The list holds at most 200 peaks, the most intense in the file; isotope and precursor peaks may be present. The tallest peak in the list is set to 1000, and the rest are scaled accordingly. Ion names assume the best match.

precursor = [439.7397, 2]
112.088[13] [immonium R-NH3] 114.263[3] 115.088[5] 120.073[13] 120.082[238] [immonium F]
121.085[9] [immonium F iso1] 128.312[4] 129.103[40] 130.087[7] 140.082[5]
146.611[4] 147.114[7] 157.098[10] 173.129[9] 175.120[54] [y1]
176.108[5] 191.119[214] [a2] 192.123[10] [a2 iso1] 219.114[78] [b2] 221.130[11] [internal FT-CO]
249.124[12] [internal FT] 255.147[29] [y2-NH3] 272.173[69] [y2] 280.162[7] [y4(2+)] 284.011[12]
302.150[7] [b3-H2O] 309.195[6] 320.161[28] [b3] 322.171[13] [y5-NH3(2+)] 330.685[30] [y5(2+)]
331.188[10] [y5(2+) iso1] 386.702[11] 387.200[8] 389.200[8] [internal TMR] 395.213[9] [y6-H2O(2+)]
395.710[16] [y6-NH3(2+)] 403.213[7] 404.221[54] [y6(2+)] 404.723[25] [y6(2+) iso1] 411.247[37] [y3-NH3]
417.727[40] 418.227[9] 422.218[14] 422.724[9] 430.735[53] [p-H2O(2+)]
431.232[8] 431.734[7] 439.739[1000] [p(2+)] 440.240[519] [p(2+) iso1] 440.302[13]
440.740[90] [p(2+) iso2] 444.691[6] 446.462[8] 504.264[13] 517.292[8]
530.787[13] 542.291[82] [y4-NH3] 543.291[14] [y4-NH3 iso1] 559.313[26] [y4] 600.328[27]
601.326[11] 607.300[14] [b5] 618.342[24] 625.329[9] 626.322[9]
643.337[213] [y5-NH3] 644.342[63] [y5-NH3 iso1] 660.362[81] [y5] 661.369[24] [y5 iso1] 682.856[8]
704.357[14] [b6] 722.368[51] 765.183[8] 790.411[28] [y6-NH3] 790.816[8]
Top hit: AFTMRPR
Probability correct: 0.95
Modified residues: none
Formula: C38H63N13O9S
Calculated mass: 877.4592 Da
Precursor mass error: +6.4 ppm
Order taken from the database: M4-R5

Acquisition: Taxonomy: Homo sapiens. The peptides result from digestion with trypsin. Fragmentation technique: HCD.